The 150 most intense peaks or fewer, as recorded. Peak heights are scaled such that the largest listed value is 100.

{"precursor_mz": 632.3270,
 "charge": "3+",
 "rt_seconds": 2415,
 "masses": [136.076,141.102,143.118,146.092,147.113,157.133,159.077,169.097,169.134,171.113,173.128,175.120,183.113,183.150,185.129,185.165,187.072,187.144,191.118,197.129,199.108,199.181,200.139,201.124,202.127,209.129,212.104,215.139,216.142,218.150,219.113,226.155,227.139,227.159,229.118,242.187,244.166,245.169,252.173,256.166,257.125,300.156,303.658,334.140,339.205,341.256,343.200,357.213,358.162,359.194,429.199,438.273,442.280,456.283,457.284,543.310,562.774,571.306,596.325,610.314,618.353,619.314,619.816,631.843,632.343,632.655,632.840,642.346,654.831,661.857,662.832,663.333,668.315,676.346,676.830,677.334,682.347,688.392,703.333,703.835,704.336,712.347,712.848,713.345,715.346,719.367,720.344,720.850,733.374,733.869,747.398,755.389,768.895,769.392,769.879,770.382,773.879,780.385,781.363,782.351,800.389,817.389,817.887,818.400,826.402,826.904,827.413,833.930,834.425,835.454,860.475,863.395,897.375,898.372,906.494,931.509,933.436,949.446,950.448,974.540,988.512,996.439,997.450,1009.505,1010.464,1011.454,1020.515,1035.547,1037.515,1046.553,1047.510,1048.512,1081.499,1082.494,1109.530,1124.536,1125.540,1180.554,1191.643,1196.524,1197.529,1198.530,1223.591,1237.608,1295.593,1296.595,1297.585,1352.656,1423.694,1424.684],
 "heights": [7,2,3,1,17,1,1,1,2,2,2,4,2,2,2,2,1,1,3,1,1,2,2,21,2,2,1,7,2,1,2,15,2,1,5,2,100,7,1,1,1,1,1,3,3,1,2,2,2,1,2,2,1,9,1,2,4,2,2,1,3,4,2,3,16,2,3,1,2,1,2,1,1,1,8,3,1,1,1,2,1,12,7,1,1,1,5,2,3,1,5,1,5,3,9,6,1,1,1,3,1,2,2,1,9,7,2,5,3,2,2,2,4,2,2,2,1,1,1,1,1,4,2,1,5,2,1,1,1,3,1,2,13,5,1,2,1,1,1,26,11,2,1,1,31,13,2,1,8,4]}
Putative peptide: DLKVDAFRYEDLADPK
Estimated confidence: 99%
Theoretical neutral mass: 1893.9472 Da | Bonds covered: 11 of 15 | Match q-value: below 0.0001 | Measured neutral mass: 1893.959 Da
Peaks accounted for: 136.076 Imm-Y, 147.113 y1, 157.133 internal-LA-CO, 159.077 internal-DA-CO, 185.129 internal-LA, 187.072 internal-DA, 191.118 internal-AF-CO, 201.124 a2, 202.127 a2 13C, 219.113 internal-AF, 226.155 y2-H2O, 227.139 y2-NH3, 227.159 y2-H2O 13C, 229.118 b2, 242.187 internal-LK, 244.166 y2, 245.169 y2 13C, 300.156 internal-DLA, 334.140 internal-DAF, 339.205 b3-H2O, 341.256 internal-LKV, 343.200 internal-KVD, 357.213 b3, 358.162 internal-EDL, 359.194 y3, 429.199 internal-EDLA, 438.273 b4-H2O, 456.283 b4, 457.284 b4 13C, 543.310 y5, 571.306 b5, 610.314 b10-H2O 2+, 619.314 b10 2+, 619.816 b10 2+ 13C, 642.346 b6, 662.832 y11 2+, 663.333 y11 2+ 13C, 668.315 b11-NH3 2+, 676.830 b11 2+, 677.334 b11 2+ 13C, 720.344 y12 2+, 720.850 y12 2+ 13C, 733.374 b12 2+, 733.869 b12 2+ 13C, 768.895 b13 2+, 769.392 b13 2+ 13C, 769.879 y13 2+, 770.382 y13 2+ 13C, 817.389 b14-H2O 2+, 817.887 b14-NH3 2+, 826.402 b14 2+, 826.904 b14 2+ 13C, 833.930 y14 2+, 834.425 y14 2+ 13C, 1237.608 b10, 1352.656 b11

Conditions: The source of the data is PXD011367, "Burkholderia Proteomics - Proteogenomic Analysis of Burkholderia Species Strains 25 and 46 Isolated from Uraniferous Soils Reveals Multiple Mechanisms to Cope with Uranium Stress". The sample analysed here came from Burkholderia sp. H5.7(2011). Recorded for this sample: strain: SRS-46; genome: SAMN08567954; material: cells; treatment: untreated (no uranium); dose: 0 µM uranium; time: 1 day; medium: 4 M medium with 0.04% yeast extract. Proteolysis: trypsin. Mass spectrometer: Q Exactive.